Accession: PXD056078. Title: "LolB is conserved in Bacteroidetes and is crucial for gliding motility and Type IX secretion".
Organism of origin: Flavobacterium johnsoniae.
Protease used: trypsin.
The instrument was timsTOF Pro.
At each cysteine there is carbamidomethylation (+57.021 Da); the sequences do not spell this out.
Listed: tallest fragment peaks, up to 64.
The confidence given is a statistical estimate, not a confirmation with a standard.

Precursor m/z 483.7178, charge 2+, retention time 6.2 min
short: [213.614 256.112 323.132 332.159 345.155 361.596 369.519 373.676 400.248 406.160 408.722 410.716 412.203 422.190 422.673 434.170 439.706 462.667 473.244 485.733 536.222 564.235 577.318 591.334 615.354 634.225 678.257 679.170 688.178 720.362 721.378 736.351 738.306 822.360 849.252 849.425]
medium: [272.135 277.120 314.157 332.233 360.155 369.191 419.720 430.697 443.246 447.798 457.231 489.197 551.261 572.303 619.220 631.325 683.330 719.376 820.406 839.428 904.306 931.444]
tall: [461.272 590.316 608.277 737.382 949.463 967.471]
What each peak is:
mz,ion
551.261,y4
608.277,y5 +G
272.135,y2-NH3
Rank 1: DDKGFDNR
Confidence: 90%
Modifications: none
Chemical formula: C39H59N13O16
Theoretical neutral mass: 965.4203 Da